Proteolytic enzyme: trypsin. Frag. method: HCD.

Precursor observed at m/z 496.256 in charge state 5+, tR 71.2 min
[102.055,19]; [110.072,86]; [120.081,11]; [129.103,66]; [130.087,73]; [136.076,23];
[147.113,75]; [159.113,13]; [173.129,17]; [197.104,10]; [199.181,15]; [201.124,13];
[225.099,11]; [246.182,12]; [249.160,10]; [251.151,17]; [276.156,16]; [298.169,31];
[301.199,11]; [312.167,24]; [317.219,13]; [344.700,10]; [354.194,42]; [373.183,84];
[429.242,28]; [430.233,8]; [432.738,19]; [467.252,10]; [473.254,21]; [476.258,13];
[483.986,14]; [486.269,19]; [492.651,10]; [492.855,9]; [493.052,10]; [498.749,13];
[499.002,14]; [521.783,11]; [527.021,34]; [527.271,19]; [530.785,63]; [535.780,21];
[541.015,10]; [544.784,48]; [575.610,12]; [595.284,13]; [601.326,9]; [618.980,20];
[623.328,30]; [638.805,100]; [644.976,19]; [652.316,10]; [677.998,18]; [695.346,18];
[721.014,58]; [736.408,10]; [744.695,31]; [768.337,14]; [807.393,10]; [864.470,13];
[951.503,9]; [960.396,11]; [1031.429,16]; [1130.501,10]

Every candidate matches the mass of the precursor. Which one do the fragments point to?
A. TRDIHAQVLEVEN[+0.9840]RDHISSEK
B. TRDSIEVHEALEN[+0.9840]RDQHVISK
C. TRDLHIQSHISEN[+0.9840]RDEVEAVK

Answer: C
b and y ions matched in the spectrum: 7 for A, 4 for B and 26 for C.

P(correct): 99%
Annotated peaks: 147.11 is y(1); 246.18 is y(2); 317.22 is y(3); 159.11 is y(3)++; 473.25 is y(8)++; 595.28 is y(10)++; 638.81 is y(11)++; 695.35 is y(12)++; 807.39 is y(14)++; 618.98 is y(16)+++; 373.18 is b(3); 486.27 is b(4); 623.33 is b(5); 312.17 is b(5)++; 736.41 is b(6); 864.47 is b(7); 432.74 is b(7)++; 951.50 is b(8); 476.26 is b(8)++; 544.78 is b(9)++; 601.33 is b(10)++; 430.23 is b(11)+++; 644.98 is b(16)+++; 678.00 is b(17)+++; 721.01 is b(18)+++; 744.70 is b(19)+++; 129.10 is y(1)-H2O; 130.09 is y(1)-NH3; 467.25 is b(8)-H2O++; 535.78 is b(9)-H2O++; 492.65 is parent-H2O^5; 173.13 is IS-CO internal; 197.10 is SH-CO internal; 201.12 is IS internal; 225.10 is SH internal; 251.15 is LH internal; 102.06 is immonium E; 110.07 is immonium H; 492.86 is parent-H2O^5 isotope; 493.05 is parent-H2O^5 2nd isotope